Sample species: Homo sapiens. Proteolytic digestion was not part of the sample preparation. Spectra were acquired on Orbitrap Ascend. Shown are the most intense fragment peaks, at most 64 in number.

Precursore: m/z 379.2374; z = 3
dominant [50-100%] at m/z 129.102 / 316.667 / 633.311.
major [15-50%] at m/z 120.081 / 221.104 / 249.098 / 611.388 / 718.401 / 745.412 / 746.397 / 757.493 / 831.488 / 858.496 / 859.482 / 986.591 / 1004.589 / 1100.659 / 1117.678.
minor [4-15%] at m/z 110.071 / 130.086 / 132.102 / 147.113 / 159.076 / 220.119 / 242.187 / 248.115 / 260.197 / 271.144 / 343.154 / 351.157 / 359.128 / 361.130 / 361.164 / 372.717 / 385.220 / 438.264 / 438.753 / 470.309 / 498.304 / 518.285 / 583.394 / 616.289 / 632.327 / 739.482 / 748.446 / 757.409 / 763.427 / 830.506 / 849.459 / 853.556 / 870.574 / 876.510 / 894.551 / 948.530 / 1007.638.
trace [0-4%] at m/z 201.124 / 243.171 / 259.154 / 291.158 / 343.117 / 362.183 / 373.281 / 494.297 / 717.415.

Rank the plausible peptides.
QHLRDILKL (near certain, 99%)

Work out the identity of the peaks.
imm H: 110.07
y1: 132.10
y2-H2O: 242.19
y2-NH3: 243.17
b2-H2O: 248.12
b2-NH3: 249.10
b4-H2O++: 259.15
y2: 260.20
b5-H2O++: 316.67
b3-NH3: 362.18
y3: 373.28
int LRD: 385.22
b7++: 438.75
b8-NH3++: 494.30
int LRDI: 498.30
b4-NH3: 518.29
b5-H2O: 632.33
b5-NH3: 633.31
y6-H2O: 739.48
b6-H2O: 745.41
b6-NH3: 746.40
y6: 757.49
b6: 763.43
y7-NH3: 853.56
b7-H2O: 858.50
b7-NH3: 859.48
y7: 870.57
b7: 876.51
b8-H2O: 986.59
b8: 1004.59
y8: 1007.64

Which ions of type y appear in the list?
y1, y2, y3, y6, y7 and y8.